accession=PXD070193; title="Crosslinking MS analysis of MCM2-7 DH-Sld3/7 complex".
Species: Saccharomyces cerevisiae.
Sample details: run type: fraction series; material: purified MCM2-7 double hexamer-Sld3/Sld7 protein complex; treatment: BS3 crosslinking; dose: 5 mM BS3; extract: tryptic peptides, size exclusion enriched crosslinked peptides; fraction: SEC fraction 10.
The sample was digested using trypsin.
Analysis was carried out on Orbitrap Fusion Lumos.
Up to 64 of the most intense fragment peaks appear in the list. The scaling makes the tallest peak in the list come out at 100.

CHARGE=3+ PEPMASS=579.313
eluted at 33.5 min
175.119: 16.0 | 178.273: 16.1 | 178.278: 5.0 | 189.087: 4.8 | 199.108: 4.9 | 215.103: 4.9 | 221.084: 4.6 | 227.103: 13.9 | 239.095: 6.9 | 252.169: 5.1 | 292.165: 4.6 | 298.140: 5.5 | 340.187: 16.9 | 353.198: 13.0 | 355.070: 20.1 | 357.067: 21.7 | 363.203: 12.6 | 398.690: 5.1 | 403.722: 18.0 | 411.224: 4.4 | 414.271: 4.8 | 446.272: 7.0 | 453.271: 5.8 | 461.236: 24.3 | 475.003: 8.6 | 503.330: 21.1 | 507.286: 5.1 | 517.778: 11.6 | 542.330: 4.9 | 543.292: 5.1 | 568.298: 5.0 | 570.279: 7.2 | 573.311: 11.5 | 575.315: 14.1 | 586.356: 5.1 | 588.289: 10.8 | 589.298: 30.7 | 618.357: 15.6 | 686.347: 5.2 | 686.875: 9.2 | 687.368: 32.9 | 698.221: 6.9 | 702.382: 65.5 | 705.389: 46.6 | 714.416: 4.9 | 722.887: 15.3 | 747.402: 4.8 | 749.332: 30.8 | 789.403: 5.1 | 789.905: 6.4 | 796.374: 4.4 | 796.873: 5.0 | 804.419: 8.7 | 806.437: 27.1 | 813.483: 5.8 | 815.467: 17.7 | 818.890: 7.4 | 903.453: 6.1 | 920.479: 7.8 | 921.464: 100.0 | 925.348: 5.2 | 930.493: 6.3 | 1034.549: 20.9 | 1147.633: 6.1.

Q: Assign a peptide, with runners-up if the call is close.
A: KYAPELLN(deam)TSDSLKR
Confidence: very strong, 99%

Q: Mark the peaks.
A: {"y1": 175.119, "internal TS": 189.087, "internal PE-CO": 199.108, "internal PE": 227.103, "y4^2": 252.169, "b2": 292.165, "internal APE": 298.140, "internal PEL": 340.187, "y6^2": 353.198, "b3": 363.203, "y7^2": 403.722, "internal APEL": 411.224, "internal PELL": 453.271, "y8^2": 461.236, "y4": 503.330, "y9^2": 517.778, "internal PELLN(deam)": 568.298, "p-H2O^3": 573.311, "b5": 589.298, "y5": 618.357, "y12^2": 687.368, "b6": 702.382, "y6": 705.389, "y13^2": 722.887, "y7-NH3": 789.403, "y14^2": 804.419, "y7": 806.437, "b7": 815.467, "y8-H2O": 903.453, "y8": 921.464, "b8": 930.493, "y9": 1034.549, "y10": 1147.633}

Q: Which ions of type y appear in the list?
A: y1, y4, y5, y6, y7, y8, y9, y10, y12, y13 and y14.

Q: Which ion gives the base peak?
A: m/z 921.464 is labelled y8, which refers to the last 8 residues (NTSDSLKR), charge 1+.

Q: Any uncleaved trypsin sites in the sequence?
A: It contains 2, located after K1 and K14.